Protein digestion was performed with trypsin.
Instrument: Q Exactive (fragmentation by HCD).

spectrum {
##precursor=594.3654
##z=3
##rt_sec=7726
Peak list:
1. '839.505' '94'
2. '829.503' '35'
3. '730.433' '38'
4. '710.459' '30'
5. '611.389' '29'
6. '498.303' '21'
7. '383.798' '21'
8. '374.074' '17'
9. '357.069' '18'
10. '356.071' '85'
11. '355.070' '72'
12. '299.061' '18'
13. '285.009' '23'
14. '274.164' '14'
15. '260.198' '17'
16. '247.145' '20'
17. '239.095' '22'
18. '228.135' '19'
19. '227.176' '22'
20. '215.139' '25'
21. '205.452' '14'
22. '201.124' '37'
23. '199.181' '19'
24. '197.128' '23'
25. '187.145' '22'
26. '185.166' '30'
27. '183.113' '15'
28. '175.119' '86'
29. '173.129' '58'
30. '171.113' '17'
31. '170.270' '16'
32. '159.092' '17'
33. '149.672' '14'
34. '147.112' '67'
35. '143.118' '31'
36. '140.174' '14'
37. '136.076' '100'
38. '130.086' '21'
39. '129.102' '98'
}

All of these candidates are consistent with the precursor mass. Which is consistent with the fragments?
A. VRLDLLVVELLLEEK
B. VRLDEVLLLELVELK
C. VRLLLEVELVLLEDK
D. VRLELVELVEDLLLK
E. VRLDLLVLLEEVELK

Choice D, VRLELVELVEDLLLK. Ion types: b and y; matched: 2 for A, 3 for B, 2 for C, 9 for D and 3 for E.

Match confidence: confident
Peaks accounted for: 129.102 y1-H2O, 130.086 y1-NH3, 147.112 y1, 187.145 y3++, 260.198 y2, 498.303 b4, 611.389 b5, 710.459 b6, 730.433 y6, 829.503 y7, 839.505 b7